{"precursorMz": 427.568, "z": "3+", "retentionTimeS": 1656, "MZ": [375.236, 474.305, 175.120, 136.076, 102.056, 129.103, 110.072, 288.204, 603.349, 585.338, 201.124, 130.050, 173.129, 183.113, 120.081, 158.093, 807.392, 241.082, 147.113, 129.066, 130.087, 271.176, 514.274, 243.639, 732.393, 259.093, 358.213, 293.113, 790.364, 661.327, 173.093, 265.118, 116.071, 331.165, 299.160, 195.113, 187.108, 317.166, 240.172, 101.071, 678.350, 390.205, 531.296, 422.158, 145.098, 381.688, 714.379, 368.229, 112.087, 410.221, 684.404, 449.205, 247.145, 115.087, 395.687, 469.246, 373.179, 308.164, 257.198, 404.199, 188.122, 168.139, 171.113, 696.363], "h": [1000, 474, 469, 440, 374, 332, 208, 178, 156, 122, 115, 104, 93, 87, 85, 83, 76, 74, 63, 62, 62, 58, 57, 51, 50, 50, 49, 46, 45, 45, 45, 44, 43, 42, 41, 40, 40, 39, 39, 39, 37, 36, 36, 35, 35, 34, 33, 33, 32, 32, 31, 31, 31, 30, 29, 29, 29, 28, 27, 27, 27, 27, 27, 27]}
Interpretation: KKYEEEVSLR
Probability correct: 0.99
Could also be: none close
Elemental formula: C56H93N15O19
Calculated mass: 1279.6772 Da
Bonds covered: 7 of 9
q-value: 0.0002
Precursor neutral mass: 1279.682 Da
Order taken from the database: Y3-E4
What each peak is: E immonium 102.056; R-17 immonium 112.087; b2^2+ 129.103; Y immonium 136.076; y1-17 158.093; int(SL-28) 173.129; y1 175.120; int(SL-18) 183.113; int(VS) 187.108; y3^2+ 188.122; int(SL) 201.124; b2-17 240.172; int(EE-18) 241.082; b2 257.198; int(EE) 259.093; int(YE-28) 265.118; y2-17 271.176; y2 288.204; int(YE) 293.113; b5-17^2+ 331.165; y3-17 358.213; y3 375.236; b6-17^2+ 395.687; b6^2+ 404.199; int(YEE) 422.158; y4 474.305; b4-18 531.296; y5-18 585.338; y5 603.349; b5-17 661.327; b5 678.350; y6-18 714.379; y6 732.393; b6-17 790.364; b6 807.392

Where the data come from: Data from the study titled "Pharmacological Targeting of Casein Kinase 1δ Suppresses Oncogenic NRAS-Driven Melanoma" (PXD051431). The biological source of the sample is Homo sapiens. The study asks how oncogenic NRAS Q61 mutants are stabilised in melanoma and identifies CK1δ and the deubiquitinase USP46 as regulators. Tandem affinity purification coupled to mass spectrometry was used to find interactors of FLAG-S-tagged NRAS Q61R and USP46, compared with an empty vector control, in melanoma cells. Sample conditions: strain: SK-MEL-103; material: cells; treatment: bait: FLAG-S-NRAS Q61R; extract: tandem affinity purification (anti-FLAG then S-protein). Protein cleavage by trypsin. Measured on Q Exactive (HCD).